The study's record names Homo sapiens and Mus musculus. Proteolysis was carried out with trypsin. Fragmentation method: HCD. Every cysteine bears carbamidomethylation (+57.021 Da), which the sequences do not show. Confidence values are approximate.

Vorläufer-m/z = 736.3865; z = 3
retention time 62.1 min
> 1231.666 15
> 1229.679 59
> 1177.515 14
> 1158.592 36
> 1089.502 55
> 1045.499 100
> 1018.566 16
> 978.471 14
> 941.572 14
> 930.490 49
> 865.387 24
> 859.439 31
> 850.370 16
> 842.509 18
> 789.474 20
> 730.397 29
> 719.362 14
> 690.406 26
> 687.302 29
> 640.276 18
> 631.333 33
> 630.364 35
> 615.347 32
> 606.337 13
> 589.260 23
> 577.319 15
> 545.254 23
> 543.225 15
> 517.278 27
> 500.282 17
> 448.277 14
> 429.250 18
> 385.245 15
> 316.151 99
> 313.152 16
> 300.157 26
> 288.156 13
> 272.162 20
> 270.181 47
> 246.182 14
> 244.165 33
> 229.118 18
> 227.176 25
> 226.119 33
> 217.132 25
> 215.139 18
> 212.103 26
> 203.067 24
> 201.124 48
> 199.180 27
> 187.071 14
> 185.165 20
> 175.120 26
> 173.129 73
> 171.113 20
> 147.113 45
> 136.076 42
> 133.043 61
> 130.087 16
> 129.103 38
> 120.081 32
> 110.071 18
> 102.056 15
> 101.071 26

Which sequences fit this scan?
TSCPPPPQIPNTQVIETTVK (prob. 99%)

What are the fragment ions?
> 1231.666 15 n/a
> 1229.679 59 y11
> 1177.515 14 n/a
> 1158.592 36 n/a
> 1089.502 55 n/a
> 1045.499 100 n/a
> 1018.566 16 n/a
> 978.471 14 b9
> 941.572 14 n/a
> 930.490 49 n/a
> 865.387 24 b8
> 859.439 31 n/a
> 850.370 16 n/a
> 842.509 18 n/a
> 789.474 20 y7
> 730.397 29 n/a
> 719.362 14 n/a
> 690.406 26 y6
> 687.302 29 n/a
> 640.276 18 b6
> 631.333 33 n/a
> 630.364 35 n/a
> 615.347 32 y11++
> 606.337 13 y11-H2O++
> 589.260 23 n/a
> 577.319 15 y5
> 545.254 23 n/a
> 543.225 15 b5
> 517.278 27 n/a
> 500.282 17 n/a
> 448.277 14 y4
> 429.250 18 n/a
> 385.245 15 n/a
> 316.151 99 n/a
> 313.152 16 n/a
> 300.157 26 n/a
> 288.156 13 n/a
> 272.162 20 n/a
> 270.181 47 n/a
> 246.182 14 y2
> 244.165 33 n/a
> 229.118 18 n/a
> 227.176 25 n/a
> 226.119 33 n/a
> 217.132 25 n/a
> 215.139 18 n/a
> 212.103 26 n/a
> 203.067 24 n/a
> 201.124 48 n/a
> 199.180 27 n/a
> 187.071 14 n/a
> 185.165 20 n/a
> 175.120 26 n/a
> 173.129 73 n/a
> 171.113 20 n/a
> 147.113 45 y1
> 136.076 42 n/a
> 133.043 61 imm C(cam)
> 130.087 16 y1-NH3
> 129.103 38 y1-H2O
> 120.081 32 n/a
> 110.071 18 n/a
> 102.056 15 imm E
> 101.071 26 imm Q